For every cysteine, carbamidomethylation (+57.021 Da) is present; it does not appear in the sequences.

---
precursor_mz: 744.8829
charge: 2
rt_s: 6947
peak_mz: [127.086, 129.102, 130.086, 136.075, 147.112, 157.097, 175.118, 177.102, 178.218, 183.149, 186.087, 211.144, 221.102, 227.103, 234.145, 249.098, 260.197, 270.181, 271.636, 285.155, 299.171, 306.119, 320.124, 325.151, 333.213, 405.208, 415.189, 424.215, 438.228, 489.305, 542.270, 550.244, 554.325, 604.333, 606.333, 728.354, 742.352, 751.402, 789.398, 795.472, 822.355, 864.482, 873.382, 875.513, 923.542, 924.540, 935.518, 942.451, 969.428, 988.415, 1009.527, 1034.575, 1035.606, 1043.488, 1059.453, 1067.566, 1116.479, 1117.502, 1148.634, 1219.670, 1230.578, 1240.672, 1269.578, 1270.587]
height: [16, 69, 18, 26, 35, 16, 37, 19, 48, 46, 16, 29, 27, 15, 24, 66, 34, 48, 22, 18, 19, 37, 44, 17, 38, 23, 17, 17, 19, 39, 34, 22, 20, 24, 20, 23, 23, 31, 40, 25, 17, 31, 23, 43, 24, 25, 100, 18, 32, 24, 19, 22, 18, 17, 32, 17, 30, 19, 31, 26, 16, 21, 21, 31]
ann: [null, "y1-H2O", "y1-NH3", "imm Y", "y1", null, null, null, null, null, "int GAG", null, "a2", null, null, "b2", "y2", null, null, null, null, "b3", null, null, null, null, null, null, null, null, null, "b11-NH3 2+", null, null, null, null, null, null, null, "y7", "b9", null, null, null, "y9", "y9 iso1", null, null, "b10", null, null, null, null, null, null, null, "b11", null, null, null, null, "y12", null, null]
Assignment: [-17.0265]-QHGPYGAGAFFILK 99%
PTMs: cyclisation to pyroglutamate on the N-terminus | Calculated mass: 1487.7561 Da | Precursor mass error: -3.3 ppm | Matched intensity: 29% | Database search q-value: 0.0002 | Source protein: Distal membrane-arm assembly complex protein 2 (DMAC2, Q9NW81) | Residues: 80-93 | Precursor neutral mass: 1487.751 Da | Order not shown by the fragments: Q1-H2, P4-Y5, G6-A7, G8-A9
Further peaks fit a co-eluting peptide: GVIANVALFDGVVSK, charge 2, m/z 744.92; its peaks: 157.097 (b2); 234.145 (y2); 270.181 (b3); 333.213 (y3); 489.305 (y5); 604.333 (y6); 751.402 (y7); 864.482 (y8); 935.518 (y9); 1148.634 (y11); 1219.670 (y12)

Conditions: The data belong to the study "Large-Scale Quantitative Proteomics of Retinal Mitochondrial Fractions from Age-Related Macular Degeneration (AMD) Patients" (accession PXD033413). Source species: Homo sapiens. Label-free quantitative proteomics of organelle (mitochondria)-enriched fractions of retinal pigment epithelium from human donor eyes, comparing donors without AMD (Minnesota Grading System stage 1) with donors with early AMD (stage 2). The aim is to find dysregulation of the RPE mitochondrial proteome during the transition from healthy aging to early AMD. Proteolytic enzyme: trypsin. Instrument | Orbitrap Fusion Lumos.